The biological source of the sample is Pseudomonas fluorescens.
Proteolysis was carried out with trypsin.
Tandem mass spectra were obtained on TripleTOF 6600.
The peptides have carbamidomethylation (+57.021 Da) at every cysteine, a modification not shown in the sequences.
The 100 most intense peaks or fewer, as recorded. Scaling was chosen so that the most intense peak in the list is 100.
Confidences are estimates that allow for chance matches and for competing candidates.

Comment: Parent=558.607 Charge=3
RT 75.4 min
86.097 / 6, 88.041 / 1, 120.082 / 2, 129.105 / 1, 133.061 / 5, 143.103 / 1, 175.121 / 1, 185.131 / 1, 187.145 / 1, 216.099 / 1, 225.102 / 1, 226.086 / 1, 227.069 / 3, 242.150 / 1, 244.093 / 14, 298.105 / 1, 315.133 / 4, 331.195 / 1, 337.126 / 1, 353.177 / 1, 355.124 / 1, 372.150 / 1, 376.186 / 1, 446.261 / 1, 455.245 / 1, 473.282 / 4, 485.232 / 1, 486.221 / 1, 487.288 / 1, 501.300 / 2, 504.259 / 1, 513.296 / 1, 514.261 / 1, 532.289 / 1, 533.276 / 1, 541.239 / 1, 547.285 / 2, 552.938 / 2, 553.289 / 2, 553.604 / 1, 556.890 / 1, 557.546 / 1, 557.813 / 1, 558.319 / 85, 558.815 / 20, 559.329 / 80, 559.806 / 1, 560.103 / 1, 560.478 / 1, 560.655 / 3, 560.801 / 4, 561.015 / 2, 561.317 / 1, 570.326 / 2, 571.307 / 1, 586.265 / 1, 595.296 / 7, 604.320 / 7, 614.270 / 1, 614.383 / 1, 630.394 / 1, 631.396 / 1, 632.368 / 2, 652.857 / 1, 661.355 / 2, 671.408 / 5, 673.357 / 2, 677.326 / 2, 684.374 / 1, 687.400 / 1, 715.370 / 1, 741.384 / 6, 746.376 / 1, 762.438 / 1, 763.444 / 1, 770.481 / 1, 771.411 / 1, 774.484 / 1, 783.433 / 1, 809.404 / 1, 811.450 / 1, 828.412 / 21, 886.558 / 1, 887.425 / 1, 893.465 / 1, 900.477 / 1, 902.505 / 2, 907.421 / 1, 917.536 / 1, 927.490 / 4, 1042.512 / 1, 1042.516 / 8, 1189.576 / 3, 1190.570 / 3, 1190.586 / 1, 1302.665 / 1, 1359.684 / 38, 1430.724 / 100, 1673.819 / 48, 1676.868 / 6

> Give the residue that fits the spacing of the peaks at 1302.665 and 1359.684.
The gap amounts to 57.019; the matching residue is glycine (G) at residue mass 57.021.

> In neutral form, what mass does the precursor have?
The neutral mass is 1672.799 Da, from (m/z − 1.00728) × 3.

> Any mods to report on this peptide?
No reportable modification.

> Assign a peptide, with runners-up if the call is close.
1) DQAGLFDVSHMGQIR (confidence 0.99)

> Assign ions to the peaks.
1430.72 [y13], 1673.82 [p], 1359.68 [y12], 828.41 [y7], 244.09 [b2], 1042.52 [y9], 595.30 [y10^2], 604.32 [y5], 741.38 [y6], 86.10 [L/I immonium], 473.28 [y4], 927.49 [y8], 315.13 [b3], 1190.57 [y10+i], 227.07 [b2-17], 1189.58 [y10], 120.08 [F immonium], 552.94 [p-17^3], 226.09 [b2-18], 1302.67 [y11], 88.04 [a1], 455.25 [y8-18^2], 1190.59 [y10+i], 175.12 [y1], 372.15 [b4], 216.10 [a2], 298.11 [b3-17], 355.12 [b4-17], 376.19 [internal LFD], 242.15 [internal QI], 485.23 [b5]

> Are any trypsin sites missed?
Count: 0.